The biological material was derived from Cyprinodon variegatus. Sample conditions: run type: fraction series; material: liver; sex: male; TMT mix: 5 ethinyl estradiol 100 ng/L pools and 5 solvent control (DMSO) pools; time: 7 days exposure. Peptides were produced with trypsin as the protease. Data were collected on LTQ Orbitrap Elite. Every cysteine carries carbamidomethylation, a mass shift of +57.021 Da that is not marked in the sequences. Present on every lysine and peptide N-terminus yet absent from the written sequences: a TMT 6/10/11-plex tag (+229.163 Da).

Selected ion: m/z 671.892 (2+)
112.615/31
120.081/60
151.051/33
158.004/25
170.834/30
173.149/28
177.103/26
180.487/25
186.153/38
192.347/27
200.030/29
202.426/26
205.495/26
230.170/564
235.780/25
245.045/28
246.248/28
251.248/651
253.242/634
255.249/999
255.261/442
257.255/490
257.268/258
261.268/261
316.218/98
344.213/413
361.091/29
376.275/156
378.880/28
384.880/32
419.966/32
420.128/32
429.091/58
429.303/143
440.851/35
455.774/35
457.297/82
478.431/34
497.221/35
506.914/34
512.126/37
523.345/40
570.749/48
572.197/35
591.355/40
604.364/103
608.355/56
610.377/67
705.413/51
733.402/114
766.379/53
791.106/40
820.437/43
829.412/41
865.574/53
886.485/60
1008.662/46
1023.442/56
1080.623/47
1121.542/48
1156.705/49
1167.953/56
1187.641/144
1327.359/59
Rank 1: NIFESFK, probability 98%
Elemental formula: C58[13C]8H101N11[15N]2O16
Bonds covered: 6 of 6
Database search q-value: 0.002
Annotated peaks:
376.275  y1+
523.345  y2+
610.377  y3+
886.485  y5+
344.213  b1+
457.297  b2+
604.364  b3+
733.402  b4+
820.437  b5+
316.218  a1+
429.303  a2+
705.413  a4+
120.081  Imm-F
230.170  cleaved tag